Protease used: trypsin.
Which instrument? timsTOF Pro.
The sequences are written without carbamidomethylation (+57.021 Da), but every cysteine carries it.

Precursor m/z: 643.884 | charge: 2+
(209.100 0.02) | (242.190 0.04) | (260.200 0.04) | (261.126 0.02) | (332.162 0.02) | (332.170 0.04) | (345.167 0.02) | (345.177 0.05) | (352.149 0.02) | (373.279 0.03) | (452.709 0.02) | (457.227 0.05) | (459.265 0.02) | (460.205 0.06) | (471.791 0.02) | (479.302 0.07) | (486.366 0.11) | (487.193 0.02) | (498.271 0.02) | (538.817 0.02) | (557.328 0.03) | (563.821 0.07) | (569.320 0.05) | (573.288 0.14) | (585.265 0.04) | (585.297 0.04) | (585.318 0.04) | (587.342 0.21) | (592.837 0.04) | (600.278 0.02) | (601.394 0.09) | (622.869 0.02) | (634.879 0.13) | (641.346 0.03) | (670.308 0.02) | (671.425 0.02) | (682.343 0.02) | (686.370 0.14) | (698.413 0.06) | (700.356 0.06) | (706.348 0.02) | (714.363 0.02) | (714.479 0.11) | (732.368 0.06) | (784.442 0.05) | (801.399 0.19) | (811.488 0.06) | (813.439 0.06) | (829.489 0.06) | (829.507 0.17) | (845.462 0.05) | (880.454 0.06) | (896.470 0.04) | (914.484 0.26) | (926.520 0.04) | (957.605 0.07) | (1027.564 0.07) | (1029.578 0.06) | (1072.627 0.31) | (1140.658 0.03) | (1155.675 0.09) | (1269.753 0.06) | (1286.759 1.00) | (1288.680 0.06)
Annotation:
260.200	y2
373.279	y3
486.366	y4
601.394	y5
714.479	y6
829.507	y7
957.605	y8
479.302	y8^2
1072.627	y9
587.342	y10^2
573.288	b5
686.370	b6
801.399	b7
914.484	b8
1027.564	b9
1140.658	b10
811.488	y7-H2O
1155.675	y10-H2O
896.470	b8-H2O
634.879	precursor-H2O^2
1286.759	precursor
345.177	int. TDK
457.227	int. DIDL
460.205	int. TDKD
Suggested sequence: LTDKDIDLLLK
Conf.: almost certain
Formula: C58H103N13O19
Bond coverage: 10 of 10
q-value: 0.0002
Taxon: Plasmodium berghei